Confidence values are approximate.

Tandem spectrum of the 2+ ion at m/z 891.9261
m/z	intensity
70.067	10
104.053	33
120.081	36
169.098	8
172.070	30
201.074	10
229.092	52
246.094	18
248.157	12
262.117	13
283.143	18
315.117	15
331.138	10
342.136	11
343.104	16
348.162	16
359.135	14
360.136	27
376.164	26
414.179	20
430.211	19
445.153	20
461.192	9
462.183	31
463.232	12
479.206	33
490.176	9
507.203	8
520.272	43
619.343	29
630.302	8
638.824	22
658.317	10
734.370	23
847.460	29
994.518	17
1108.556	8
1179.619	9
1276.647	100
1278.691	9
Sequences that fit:
1. MNGGFPANFLDVGGSATK	high, 99%
Chemical formula: C78H119N21O25S | From protein: Succinate--CoA ligase [ADP-forming] subunit beta, mitochondrial (LOC551958, A0A7M7R874) | Organism: Apis mellifera | Observed mass: 1781.838 Da | Stretches of unproven order: M1-N2, G13-A16, T17-K18
Ion assignments: 70.07 (immonium P); 104.05 (immonium M); 120.08 (immonium F); 169.10 (int(PA)); 172.07 (int(NG)); 229.09 (int(NGG)); 246.09 (b2); 248.16 (y2); 262.12 (int(NF)); 283.14 (int(PAN)); 342.14 (b4-H2O); 343.10 (b4-NH3); 360.14 (b4); 376.16 (int(NGGF)); 430.21 (int(FPAN)); 479.21 (a5); 490.18 (b5-NH3); 507.20 (b5); 520.27 (y6); 619.34 (y7); 630.30 (y13-NH3++); 638.82 (y13++); 658.32 (int(PANFLD)); 734.37 (y8); 847.46 (y9); 994.52 (y10); 1108.56 (y11); 1179.62 (y12); 1276.65 (y13)

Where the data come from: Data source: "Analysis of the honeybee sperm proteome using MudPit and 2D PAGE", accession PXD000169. The sample is from Apis mellifera. Conditions of this sample: material: sperm; time: adult male, 2-3 weeks after emergence; method: MudPIT, strong cation exchange then C18, Agilent QTOF. Cleaved with trypsin.